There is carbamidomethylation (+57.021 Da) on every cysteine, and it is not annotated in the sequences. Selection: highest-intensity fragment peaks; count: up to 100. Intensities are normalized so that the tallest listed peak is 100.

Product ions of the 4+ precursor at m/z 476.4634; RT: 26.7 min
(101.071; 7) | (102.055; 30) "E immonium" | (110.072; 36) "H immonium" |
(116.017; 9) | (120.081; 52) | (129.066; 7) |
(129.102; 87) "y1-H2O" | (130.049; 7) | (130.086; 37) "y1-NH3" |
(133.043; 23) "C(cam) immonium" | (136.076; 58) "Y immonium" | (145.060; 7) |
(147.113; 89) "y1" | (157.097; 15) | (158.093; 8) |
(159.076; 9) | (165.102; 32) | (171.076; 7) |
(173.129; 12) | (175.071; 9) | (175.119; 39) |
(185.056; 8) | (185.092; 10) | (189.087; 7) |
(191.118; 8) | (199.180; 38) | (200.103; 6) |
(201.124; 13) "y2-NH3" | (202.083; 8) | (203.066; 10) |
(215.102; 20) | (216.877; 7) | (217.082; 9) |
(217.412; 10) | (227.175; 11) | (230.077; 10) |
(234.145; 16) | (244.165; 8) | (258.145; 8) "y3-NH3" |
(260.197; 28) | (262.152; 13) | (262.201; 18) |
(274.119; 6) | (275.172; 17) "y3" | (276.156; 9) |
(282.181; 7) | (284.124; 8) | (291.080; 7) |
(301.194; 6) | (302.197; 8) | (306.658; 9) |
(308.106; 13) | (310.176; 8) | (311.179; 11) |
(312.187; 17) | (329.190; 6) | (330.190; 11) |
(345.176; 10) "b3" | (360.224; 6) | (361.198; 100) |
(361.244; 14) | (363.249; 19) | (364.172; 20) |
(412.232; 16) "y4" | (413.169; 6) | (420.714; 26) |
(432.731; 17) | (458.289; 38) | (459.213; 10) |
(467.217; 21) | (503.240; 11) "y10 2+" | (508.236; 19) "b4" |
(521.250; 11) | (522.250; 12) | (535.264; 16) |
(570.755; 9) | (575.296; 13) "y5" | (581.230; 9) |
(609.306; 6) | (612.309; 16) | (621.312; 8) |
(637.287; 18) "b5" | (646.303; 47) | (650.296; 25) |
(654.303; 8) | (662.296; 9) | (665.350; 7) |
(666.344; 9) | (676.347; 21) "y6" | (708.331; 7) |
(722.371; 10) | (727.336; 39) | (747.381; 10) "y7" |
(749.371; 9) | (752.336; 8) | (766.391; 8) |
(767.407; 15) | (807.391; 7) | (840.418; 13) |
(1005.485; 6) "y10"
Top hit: KTDYECTGSNATYHGAK
Estimated confidence: firm
Also possible: nothing close
Modified residues: only the fixed ones; Formula: C79H119N23O30S; Mass error: +1.6 ppm; Share of listed intensity explained: 31%; Bond coverage: 10 of 16; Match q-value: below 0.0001; Organism: Homo sapiens; Precursor neutral mass: 1901.824 Da; Residues the ladder does not order: K1-D3, C6-T7, G8-N10, G15-A16
Looks chimeric with: LLDHDNVK, charge 2, m/z 477.26; its peaks: 227.175 = b2, 360.224 = y3, 612.309 = y5, 708.331 = b6, 727.336 = y6, 840.418 = y7

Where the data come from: The sample derives from Homo sapiens. Tissue lysed in 5% SDS, S-Trap digestion with trypsin, nanoUPLC C18 (T3 HSS) 150 min gradient, Q Exactive HFX, data-dependent acquisition Top20. Recorded for this sample: material: brain tissue; clinical group: idiopathic Parkinson's disease. Digested with trypsin. The fragmentation method was HCD.